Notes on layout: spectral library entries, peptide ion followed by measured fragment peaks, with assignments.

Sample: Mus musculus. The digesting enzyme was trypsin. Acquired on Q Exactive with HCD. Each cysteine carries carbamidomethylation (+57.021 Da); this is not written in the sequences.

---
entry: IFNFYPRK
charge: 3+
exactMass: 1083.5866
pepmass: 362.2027
ions:
  84.081: 3  # K-NH3 immonium
  86.077: 2
  86.097: 100  # L/I immonium
  86.119: 1
  87.056: 4  # N immonium
  88.040: 3
  91.055: 3
  91.783: 2
  103.054: 2
  119.049: 2
  120.081: 86  # F immonium
  120.088: 1
  129.102: 2  # y1-H2O
  130.065: 1
  130.086: 2  # y1-NH3
  136.076: 31  # Y immonium
  143.118: 1
  147.113: 3  # y1
  149.023: 3
  163.075: 3
  169.085: 1
  175.086: 2
  175.119: 4
  201.074: 1
  217.097: 11
  233.165: 8  # a2
  234.123: 14  # internal FN-CO
  245.091: 7
  251.047: 2
  254.160: 4  # internal PR
  260.196: 1
  261.159: 3  # b2
  262.118: 20  # internal FN
  272.171: 10
  283.143: 3  # internal FY-CO
  303.214: 1  # y2
  311.140: 1  # internal FY
  322.378: 1
  355.702: 2  # y5++
  364.165: 2
  368.221: 1
  375.202: 2  # b3
  376.211: 1
  383.240: 4  # y3-NH3
  390.214: 1
  400.266: 26  # y3
  404.210: 2  # y6-NH3++
  409.187: 3  # internal FNF
  412.724: 4  # y6++
  435.235: 3
  437.180: 1
  477.747: 3  # y7-NH3++
  486.259: 8  # y7++
  494.279: 1
  527.224: 2
  563.330: 16  # y4
  582.303: 3
  583.299: 1
  631.861: 1
  710.398: 17  # y5
  720.382: 2
  807.408: 3  # y6-NH3
  824.442: 4  # y6
  835.408: 3
Reliability: 0.99

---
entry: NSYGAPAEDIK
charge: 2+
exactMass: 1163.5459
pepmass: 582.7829
ions:
  84.045: 21  # E-H2O immonium
  84.081: 39  # K-NH3 immonium
  86.097: 87  # L/I immonium
  87.056: 19  # a1
  88.040: 29  # D immonium
  89.072: 16
  91.783: 100
  101.071: 21  # internal GA-CO
  103.600: 15
  108.884: 16
  110.446: 19
  120.081: 18
  126.915: 17
  129.066: 19  # internal GA
  129.102: 38  # y1-H2O
  130.541: 19
  136.075: 86  # Y immonium
  147.113: 80  # y1
  157.060: 27
  171.149: 78
  174.087: 66  # a2
  187.143: 23
  199.143: 23
  200.104: 21
  201.124: 20
  202.082: 62  # b2
  260.197: 28  # y2
  276.679: 17
  365.146: 27  # b3
  413.166: 44  # internal PAED
  438.736: 18
  439.089: 18
  551.257: 17
  672.356: 80  # y6
  673.348: 31
  800.409: 57  # y8
  963.482: 36  # y9
  967.427: 35
  987.230: 26
Reliability: 0.99

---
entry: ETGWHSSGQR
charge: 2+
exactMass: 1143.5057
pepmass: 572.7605
ions:
  84.045: 8  # E-H2O immonium
  84.081: 10
  86.097: 17
  91.781: 14
  102.055: 8  # a1
  105.060: 7
  105.066: 46
  110.072: 53  # H immonium
  112.087: 8  # R-NH3 immonium
  129.102: 14
  140.070: 9
  147.113: 11
  158.093: 8  # y1-NH3
  159.091: 49  # W immonium
  175.119: 26  # y1
  181.061: 21
  185.092: 11
  188.103: 7
  195.076: 11
  199.071: 25
  213.087: 12  # b2-H2O
  216.097: 87
  231.098: 8  # b2
  241.082: 8
  257.162: 7
  258.142: 9
  270.108: 9  # b3-H2O
  275.171: 9
  288.118: 13  # b3
  317.147: 7
  324.143: 7  # internal WH
  327.161: 11  # y6-H2O++
  328.116: 11
  336.164: 50  # y6++
  345.141: 28
  360.197: 10  # y3
  401.207: 14
  420.699: 7
  428.194: 16
  447.229: 22  # y4
  457.713: 19  # y8++
  508.239: 14  # y9++
  525.637: 6
  527.248: 10
  534.263: 92  # y5
  541.770: 17
  554.748: 24
  556.306: 11
  556.971: 12
  562.767: 13
  563.281: 14
  563.755: 100  # precursor-H2O++
  565.245: 7
  565.987: 7
  583.256: 7
  591.276: 28
  593.236: 7  # b5-H2O
  671.320: 72  # y6
  768.308: 7
  801.409: 75
  912.443: 9
  914.421: 17  # y8
  930.447: 21
  1172.865: 7
Reliability: 0.99

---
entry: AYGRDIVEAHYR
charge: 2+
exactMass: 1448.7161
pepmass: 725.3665
ions:
  102.976: 15
  110.072: 87  # H immonium
  115.087: 15
  117.708: 17
  127.087: 36
  129.103: 35
  130.086: 24
  136.076: 60  # Y immonium
  147.113: 50
  157.134: 16
  163.565: 15
  175.119: 76  # y1
  182.677: 14
  187.144: 71
  204.135: 21
  207.113: 46  # a2
  212.063: 15
  215.139: 31
  216.098: 26
  224.100: 16
  248.160: 27
  251.148: 20
  258.143: 21
  513.308: 34
  520.810: 20
  534.286: 21
  546.279: 52  # y4
  563.259: 26  # b5
  695.342: 38
  707.838: 22
  708.347: 25
  708.840: 25
  716.855: 92  # precursor-NH3++
  717.350: 100
  774.390: 32  # y6
  867.419: 30
  887.469: 19  # y7
  892.400: 24
  904.453: 44  # b8
  918.591: 18
  975.495: 21  # b9
  997.434: 21
  1002.493: 28  # y8
  1093.540: 36
  1094.527: 22  # b10-H2O
  1104.493: 43
  1105.476: 33
  1475.281: 17
Reliability: 0.99